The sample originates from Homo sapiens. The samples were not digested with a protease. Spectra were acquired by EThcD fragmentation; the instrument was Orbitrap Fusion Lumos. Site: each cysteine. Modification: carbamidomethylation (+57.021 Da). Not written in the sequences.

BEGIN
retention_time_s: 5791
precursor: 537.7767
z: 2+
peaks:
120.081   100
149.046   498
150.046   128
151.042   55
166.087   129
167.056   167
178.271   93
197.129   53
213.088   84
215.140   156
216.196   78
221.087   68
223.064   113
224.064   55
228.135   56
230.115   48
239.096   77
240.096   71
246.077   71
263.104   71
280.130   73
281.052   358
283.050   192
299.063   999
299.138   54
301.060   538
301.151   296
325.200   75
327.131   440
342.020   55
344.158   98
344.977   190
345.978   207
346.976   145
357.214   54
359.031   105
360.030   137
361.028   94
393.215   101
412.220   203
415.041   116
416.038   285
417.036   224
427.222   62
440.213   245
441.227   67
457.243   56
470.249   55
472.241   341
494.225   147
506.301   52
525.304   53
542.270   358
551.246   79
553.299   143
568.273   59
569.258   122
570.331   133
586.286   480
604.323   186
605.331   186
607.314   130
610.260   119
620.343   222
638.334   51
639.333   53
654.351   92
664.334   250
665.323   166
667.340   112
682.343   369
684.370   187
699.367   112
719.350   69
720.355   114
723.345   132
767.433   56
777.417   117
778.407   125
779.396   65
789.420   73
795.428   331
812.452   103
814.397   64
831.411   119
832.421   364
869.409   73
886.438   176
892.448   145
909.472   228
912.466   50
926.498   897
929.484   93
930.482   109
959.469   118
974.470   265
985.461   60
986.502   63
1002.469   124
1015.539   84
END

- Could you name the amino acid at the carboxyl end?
  Phenylalanine, symbol F.

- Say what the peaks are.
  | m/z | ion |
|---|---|
| 166.087 | y1 +F |
| 280.130 | y2 +N |
| 393.215 | y3 +L |
| 506.301 | y4 +I |
| 620.343 | y5 +N |
| 832.421 | y7 +PD |
| 604.323 | z5 |
| 719.350 | z6 +D |
| 929.484 | z8 +LP |
| 569.258 | b5 |
| 682.343 | b6 +I |
| 795.428 | b7 +L |
| 909.472 | b8 +N |
| 357.214 | c3 +ELP |
| 472.241 | c4 +D |
| 586.286 | c5 +N |
| 699.367 | c6 +I |
| 812.452 | c7 +L |
| 926.498 | c8 +N |
| 263.104 | y2-NH3 |
| 605.331 | z5+H |
| 720.355 | z6+H |
| 551.246 | b5-H2O |
| 664.334 | b6-H2O |
| 665.323 | b6-NH3 |
| 777.417 | b7-H2O |
| 778.407 | b7-NH3 |
| 892.448 | b8-NH3 |
| 215.140 | a2 |
| 654.351 | a6 |
| 767.433 | a7 |
| 327.131 | int PDN |
| 440.213 | int LPDN |
| 553.299 | int PDNIL |
| 667.340 | int PDNILN |
| 120.081 | F immonium |
| 930.482 | z8 isotope |

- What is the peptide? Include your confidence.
  ELPDNILNF
Conf.: very high, 99%

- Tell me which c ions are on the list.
  c3, c4, c5, c6, c7 and c8.

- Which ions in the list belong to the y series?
  y1, y2, y3, y4, y5 and y7.

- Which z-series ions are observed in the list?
  z5, z6 and z8.